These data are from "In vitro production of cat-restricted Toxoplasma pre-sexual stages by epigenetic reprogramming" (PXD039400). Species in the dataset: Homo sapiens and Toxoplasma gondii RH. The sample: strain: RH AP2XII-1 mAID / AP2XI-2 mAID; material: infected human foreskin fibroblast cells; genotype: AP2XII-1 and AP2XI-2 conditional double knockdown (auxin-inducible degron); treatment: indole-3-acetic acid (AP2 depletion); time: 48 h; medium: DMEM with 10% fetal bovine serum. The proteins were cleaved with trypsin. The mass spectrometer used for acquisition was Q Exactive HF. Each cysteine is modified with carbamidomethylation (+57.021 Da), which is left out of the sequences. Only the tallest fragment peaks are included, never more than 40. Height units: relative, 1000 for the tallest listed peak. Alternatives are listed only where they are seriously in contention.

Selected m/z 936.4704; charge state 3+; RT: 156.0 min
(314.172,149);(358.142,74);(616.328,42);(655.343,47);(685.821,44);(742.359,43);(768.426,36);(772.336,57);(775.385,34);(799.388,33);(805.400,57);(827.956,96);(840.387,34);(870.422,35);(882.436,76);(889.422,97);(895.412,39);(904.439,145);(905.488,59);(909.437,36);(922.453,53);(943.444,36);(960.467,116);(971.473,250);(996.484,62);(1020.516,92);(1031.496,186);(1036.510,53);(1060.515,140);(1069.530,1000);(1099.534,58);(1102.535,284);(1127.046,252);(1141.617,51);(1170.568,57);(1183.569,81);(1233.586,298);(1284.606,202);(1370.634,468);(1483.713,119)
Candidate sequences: {"VVDLQDPVTGQTALHMAAANGEEEIAK": 0.90}
PTMs: none
Chemical formula: C119H195N33O43S
Calculated mass: 2806.3807 Da
Error: +3.1 ppm
Cleavages seen: 13 of 26
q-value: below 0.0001
Interpreted peaks: 314.172 = b3; 685.821 = y13²⁺; 742.359 = y14²⁺; 775.385 = y7; 870.422 = y25³⁺; 889.422 = y8; 943.444 = y9-NH3; 960.467 = y9; 971.473 = y19²⁺; 1031.496 = y10; 1036.510 = b21-H2O²⁺; 1060.515 = y21-H2O²⁺; 1069.530 = y21²⁺; 1102.535 = y11; 1127.046 = y22²⁺; 1233.586 = y12; 1370.634 = y13; 1483.713 = y14